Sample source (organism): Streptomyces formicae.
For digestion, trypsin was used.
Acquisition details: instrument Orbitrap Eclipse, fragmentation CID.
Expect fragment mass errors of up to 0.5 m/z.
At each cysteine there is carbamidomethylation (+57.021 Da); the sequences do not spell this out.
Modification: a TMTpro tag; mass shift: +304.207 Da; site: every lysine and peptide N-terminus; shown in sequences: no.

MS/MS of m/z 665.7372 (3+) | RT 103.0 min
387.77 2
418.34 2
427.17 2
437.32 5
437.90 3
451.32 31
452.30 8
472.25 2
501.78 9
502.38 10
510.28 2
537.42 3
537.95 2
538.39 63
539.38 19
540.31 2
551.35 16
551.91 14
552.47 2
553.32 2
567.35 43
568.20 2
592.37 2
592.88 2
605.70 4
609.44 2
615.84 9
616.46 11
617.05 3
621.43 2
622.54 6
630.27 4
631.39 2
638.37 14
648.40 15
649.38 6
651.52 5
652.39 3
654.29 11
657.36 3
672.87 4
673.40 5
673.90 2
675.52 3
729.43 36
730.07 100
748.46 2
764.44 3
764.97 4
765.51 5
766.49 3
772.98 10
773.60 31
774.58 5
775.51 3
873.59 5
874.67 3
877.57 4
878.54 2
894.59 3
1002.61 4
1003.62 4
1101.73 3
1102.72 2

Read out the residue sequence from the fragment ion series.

Since the precursor at m/z 665.7372 has charge 3+, its neutral mass is 1994.190 Da.

The y ladder begins at 19.018 (water plus a proton) and is read from the C-terminus:
y1 451.32: +432.30 = K(+304.21)
y2 538.39: +87.07 = S
y3 651.52: +113.13 = L/I
y4 765.51: +113.99 = N
y5 894.59: +129.08 = E
Difference between MH+ and the last y ion: 1100.61 = a stretch of undetermined residues

b series | from N-terminus | start H+ (1.007):
b1 418.34: +417.33 = L/I with the terminal +304.21
b 675.52: +257.18 = perhaps A + W, or C(+57.02) + P, or E + Q, or R + T (order unknown)
b 873.59: +198.07 = perhaps P + T, or V + V (order unknown)
b 1002.61: +129.02 = E
b 1101.73: +99.12 = V

What the steps support is L[257.18][198.07]EVENLSK; they leave the rest open. L stands for leucine or isoleucine, which have the same mass.

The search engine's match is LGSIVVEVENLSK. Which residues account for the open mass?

257.18 Da is GSI, whose residues add up to 257.138.
198.07 Da is VV, whose residues add up to 198.137.
The peptide's calculated mass is 1994.191 Da.

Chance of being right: 0.99
Ions assigned:
451.32	y1
538.39	y2
651.52	y3
765.51	y4
894.59	y5
418.34	b1
675.52	b4
873.59	b6
437.32	b6(2+)
1002.61	b7
501.78	b7(2+)
1101.73	b8
551.35	b8(2+)
615.84	b9(2+)
729.43	b11(2+)
772.98	b12(2+)
748.46	y4-NH3
877.57	y5-NH3
452.30	y1 M+1
539.38	y2 M+1
652.39	y3 M+1
766.49	y4 M+1
874.67	b6 M+1
878.54	y5-NH3 M+1
1102.72	b8 M+1